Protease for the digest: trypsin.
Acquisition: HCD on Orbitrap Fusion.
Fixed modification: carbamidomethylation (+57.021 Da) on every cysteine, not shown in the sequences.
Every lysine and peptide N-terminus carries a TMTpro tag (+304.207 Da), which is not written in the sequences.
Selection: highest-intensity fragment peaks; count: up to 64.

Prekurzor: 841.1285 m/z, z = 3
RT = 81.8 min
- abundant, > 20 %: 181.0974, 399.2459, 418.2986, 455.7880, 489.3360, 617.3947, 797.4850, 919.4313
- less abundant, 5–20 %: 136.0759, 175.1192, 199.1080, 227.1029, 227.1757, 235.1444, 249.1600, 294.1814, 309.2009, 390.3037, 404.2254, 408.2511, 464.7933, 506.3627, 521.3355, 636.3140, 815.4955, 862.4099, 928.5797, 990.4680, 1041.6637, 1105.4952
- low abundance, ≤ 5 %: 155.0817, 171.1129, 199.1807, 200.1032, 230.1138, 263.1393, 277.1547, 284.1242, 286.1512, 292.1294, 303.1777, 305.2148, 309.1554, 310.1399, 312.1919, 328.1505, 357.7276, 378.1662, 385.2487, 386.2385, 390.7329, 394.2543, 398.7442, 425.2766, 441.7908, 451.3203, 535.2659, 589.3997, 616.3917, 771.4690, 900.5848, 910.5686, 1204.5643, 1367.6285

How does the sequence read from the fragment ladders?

The uncharged mass of the precursor at m/z 841.1285 (3+) is 2520.364 Da.

Here is the y series, read from the C-terminus and starting from water plus a proton (19.018):
y1 175.1192: +156.1014 = R
y2 303.1777: +128.0585 = Q
y3 404.2254: +101.0477 = T
y4 535.2659: +131.0405 = M
y5 636.3140: +101.0481 = T
y7 862.4099: +226.0959 = a gap (could be E + P, in either order)
y8 919.4313: +57.0214 = G
y9 990.4680: +71.0367 = A
y10 1105.4952: +115.0272 = D
y11 1204.5643: +99.0691 = V
y12 1367.6285: +163.0642 = Y
From the final y ion to the full peptide (MH+): 1153.74 = a stretch of undetermined residues

b series read N-terminus first; origin at a proton (1.007):
b1 418.2986: +417.2913 = L/I with the terminal +304.21
b2 489.3360: +71.0374 = A
b3 617.3947: +128.0587 = Q
b5 815.4955: +198.1008 = a gap (could be P + T, in either order)
b6 928.5797: +113.0842 = L/I
b7 1041.6637: +113.0840 = L/I

The complement of y 1367.6285 lies 113.09 from b 1041.6637: L/I

So far the sequence reads LAQ[198.1008]LLLYVDAG[226.0959]TMTQR, with masses in place of the unread parts. L stands for leucine or isoleucine, which have the same mass.

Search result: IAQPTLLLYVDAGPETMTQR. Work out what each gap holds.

198.1008: PT, 198.100 by calculation
226.0959: PE, 226.095 by calculation
Total: 2520.358 Da calculated, 2520.364 Da from the precursor.

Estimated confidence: confident
Annotated peaks:
175.1192,y_1
303.1777,y_2
404.2254,y_3
535.2659,y_4
636.3140,y_5
862.4099,y_7
919.4313,y_8
990.4680,y_9
1105.4952,y_10
1204.5643,y_11
1367.6285,y_12
418.2986,b_1
489.3360,b_2
617.3947,b_3
815.4955,b_5
928.5797,b_6
1041.6637,b_7
286.1512,y_2-NH3
797.4850,b_5-H2O
910.5686,b_6-H2O
390.3037,a_1
589.3997,a_3
900.5848,a_6
155.0817,int. GP
171.1129,int. PT-CO
181.0974,int. PT-H2O
199.1080,int. PT
199.1807,int. LL-CO
200.1032,int. AQ
227.1029,int. PE
227.1757,int. LL
230.1138,int. TQ
235.1444,int. YV-CO
249.1600,int. LY-CO
263.1393,int. YV
277.1547,int. LY
284.1242,int. GPE
294.1814,int. PTL-H2O
310.1399,int. PET-H2O
312.1919,int. PTL
328.1505,int. PET
378.1662,int. YVD
425.2766,int. PTLL
136.0759,immonium Y
305.2148,cleaved tag